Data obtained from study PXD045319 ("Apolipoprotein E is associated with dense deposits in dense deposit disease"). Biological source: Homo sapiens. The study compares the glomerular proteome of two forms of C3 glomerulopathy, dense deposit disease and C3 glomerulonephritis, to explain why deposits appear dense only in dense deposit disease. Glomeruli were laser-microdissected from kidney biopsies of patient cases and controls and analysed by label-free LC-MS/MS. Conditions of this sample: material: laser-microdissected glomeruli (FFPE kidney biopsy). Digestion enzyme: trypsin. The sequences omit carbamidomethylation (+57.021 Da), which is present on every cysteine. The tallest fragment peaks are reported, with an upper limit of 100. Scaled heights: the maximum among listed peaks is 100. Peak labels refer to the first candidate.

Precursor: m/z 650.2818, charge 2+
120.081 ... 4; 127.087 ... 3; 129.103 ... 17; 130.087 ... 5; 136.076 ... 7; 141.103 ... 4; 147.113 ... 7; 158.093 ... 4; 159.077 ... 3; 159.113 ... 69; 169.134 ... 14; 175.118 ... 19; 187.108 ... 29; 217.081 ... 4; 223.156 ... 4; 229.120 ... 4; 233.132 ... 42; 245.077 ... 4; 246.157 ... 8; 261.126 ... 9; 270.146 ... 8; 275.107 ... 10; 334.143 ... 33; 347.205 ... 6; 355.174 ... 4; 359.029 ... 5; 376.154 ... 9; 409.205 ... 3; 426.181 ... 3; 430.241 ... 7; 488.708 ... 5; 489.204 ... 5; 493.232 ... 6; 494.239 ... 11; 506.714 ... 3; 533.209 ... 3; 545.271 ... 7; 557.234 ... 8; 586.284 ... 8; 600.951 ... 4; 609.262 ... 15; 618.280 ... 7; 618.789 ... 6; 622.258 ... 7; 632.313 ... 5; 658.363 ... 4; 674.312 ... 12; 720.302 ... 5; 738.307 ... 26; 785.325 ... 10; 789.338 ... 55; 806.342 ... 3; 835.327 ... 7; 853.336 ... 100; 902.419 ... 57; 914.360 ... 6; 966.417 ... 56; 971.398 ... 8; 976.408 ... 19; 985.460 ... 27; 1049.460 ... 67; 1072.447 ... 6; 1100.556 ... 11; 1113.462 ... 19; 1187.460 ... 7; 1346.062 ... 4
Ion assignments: y7+ 853.336; a2+ 159.113; y9-CH4SO+ 1049.460; y8-CH4SO+ 902.419; y8+ 966.417; y7-CH4SO+ 789.338; int M[Oxidation]I-CO 233.132; b3+ 334.143; b2+ 187.108; y6+ 738.307; y1+ 175.118; y9+ 1113.462; y5+ 609.262; y6-CH4SO+ 674.312; y4+ 494.239; int M[Oxidation]I 261.126; int M[Oxidation]ID 376.154; b3-CH4SO+ 270.146; y2+ 246.157; y9++ 557.234; y4-CH4SO+ 430.241; y7-H2O+ 835.327; y5-CH4SO+ 545.271; p-CH4SO++ 618.280; y3+ 347.205; y6-H2O+ 720.302; int ID 229.120; y1-NH3+ 158.093; int DE-CO 217.081; int DE 245.077
Top candidate: SVM[Oxidation]IDEDM[Oxidation]TAR [very strong]
Matched intensity: 74%
Bonds covered: 9 of 10
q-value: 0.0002
Source protein: Scaffold protein ILK (ILK, Q13418)
Precursor neutral mass: 1298.549 Da